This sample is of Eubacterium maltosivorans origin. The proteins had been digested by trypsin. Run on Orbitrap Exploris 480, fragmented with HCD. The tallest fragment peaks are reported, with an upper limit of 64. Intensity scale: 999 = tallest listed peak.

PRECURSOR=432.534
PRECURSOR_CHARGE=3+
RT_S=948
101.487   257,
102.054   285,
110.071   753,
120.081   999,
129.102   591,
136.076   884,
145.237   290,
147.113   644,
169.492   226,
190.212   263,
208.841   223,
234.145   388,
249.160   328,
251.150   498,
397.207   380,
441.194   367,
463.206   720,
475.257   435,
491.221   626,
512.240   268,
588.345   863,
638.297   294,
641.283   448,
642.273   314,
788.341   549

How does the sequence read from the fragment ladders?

The precursor at m/z 432.534, charge 3+, has a neutral mass of 1294.580 Da.

y ions in order from the C-terminus, measured from water plus a proton (19.018):
y1 147.113: +128.095 = K
y2 234.145: +87.032 = S
y3 397.207: +163.062 = Y
y4 512.240: +115.033 = D
y5 641.283: +129.043 = E
y6 788.341: +147.058 = F
MH+ minus the last y ion: 507.25 = a gap of unknown composition

So far the sequence reads [507.25]FEDYSK, with masses in place of the unread parts.

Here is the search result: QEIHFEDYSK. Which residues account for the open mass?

- QEIH: calculated 507.244, observed 507.25
Total: 1294.583 Da calculated, 1294.580 Da from the precursor.

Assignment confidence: firm, 99%
Assigned peaks: 120.081: imm. F | 136.076: imm. Y | 110.071: imm. H | 463.206: y_7 2+ | 147.113: y_1 | 491.221: b_4-NH3 | 129.102: y_1-H2O | 788.341: y_6 | 251.150: internal IH | 641.283: y_5 | 234.145: y_2 | 397.207: y_3 | 441.194: b_7-H2O 2+ | 638.297: b_5-NH3 | 102.054: imm. E | 512.240: y_4